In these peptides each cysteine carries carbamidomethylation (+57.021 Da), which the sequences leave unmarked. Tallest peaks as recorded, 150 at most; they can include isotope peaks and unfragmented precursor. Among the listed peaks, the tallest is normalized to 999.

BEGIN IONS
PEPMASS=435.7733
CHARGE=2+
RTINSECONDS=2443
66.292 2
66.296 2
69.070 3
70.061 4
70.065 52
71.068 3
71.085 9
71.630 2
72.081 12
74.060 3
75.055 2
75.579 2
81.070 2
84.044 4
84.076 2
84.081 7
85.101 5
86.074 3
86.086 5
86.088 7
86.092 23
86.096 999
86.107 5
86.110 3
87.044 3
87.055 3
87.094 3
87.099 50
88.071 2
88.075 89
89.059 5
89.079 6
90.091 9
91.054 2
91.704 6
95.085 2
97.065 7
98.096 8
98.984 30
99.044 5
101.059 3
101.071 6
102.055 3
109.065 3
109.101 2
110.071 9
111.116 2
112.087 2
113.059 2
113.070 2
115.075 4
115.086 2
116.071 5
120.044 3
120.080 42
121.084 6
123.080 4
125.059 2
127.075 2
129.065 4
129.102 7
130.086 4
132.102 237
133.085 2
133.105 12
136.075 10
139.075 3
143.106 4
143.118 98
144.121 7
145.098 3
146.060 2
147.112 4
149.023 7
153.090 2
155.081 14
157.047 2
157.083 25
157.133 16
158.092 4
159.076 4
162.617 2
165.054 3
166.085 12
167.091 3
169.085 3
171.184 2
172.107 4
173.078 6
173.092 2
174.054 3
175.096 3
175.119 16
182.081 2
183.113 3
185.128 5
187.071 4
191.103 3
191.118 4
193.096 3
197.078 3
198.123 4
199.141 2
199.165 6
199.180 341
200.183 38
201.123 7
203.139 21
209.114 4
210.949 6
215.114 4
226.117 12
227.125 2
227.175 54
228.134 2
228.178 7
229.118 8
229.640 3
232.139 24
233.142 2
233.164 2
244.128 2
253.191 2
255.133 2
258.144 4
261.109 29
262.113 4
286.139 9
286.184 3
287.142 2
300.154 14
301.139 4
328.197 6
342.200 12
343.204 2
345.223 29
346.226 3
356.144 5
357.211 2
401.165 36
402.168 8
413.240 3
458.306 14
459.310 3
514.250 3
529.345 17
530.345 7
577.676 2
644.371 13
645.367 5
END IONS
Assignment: LLDALLGR
Est. probability: 95%
Modified residues: none
Formula: C39H71N11O11
Theoretical neutral mass: 869.5335 Da
Precursor mass error: -1.6 ppm
Intensity explained: 58%
Cleavages seen: 6 of 7
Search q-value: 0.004
Specificity: one end was not made by the enzyme
Residues whose order the peaks leave open: none
Fragment assignments:
- y1, 175.119
- y2, 232.139
- y3, 345.223
- y4, 458.306
- y5, 529.345
- y6, 644.371
- b2, 227.175
- b3, 342.200
- b4, 413.240
- y1-17, 158.092
- y2-17, 215.114
- y3-17, 328.197
- a2, 199.180
- int. AL-28, 157.133
- int. DA-28, 159.076
- int. AL, 185.128
- int. DA, 187.071
- int. LD-28, 201.123
- int. LD, 229.118
- int. LDA, 300.154
- imm L/I, 86.096
- imm R-17, 112.087
- a2 13C, 200.183
- b2 13C, 228.178
- y2 13C, 233.142
- b3 13C, 343.204
- y3 13C, 346.226
- y4 13C, 459.310
- y5 13C, 530.345

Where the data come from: Conditions of this sample: genotype: wild type. The digestion used trypsin. Frag. method: HCD.